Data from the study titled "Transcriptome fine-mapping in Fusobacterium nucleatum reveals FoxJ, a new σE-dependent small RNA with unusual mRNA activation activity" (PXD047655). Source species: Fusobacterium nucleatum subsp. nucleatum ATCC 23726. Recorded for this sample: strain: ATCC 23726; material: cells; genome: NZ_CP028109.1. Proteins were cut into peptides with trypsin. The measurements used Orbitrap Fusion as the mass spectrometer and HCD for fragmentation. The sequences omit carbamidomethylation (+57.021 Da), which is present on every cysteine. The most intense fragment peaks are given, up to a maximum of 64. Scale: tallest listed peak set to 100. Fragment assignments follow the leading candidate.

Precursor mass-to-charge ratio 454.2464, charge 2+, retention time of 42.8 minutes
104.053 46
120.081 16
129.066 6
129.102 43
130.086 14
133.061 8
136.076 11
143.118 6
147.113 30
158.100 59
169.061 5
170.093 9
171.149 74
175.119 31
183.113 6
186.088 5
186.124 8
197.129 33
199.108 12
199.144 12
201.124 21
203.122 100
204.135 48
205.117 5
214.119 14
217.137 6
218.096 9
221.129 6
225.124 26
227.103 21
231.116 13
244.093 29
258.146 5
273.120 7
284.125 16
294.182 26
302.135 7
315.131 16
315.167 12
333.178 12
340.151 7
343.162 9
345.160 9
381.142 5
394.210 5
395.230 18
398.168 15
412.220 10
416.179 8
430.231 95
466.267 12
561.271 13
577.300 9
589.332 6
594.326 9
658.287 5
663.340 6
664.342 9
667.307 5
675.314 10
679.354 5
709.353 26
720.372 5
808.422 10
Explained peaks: a2 = 171.149 | y1-H2O = 129.102 | y1 = 147.113 | y4-NH3++ = 225.124 | y2 = 294.182 | y6 = 709.353 | y3 = 395.230 | internal DQA = 315.131 | imm(F) = 120.081 | y1-NH3 = 130.086 | b2 = 199.144 | y4 = 466.267 | y7 = 808.422 | internal VDQ = 343.162 | y5-NH3 = 577.300 | y5 = 594.326 | internal DQAT = 416.179
Proposed peptide: VVDQATFK (confidence 0.99)
Formula: C41H66N10O13; Calculated monoisotopic mass: 906.4811 Da; Bonds covered: 7 of 7; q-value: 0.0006; Taxon: Fusobacterium nucleatum; Measured neutral mass: 906.478 Da; Order taken from the database: none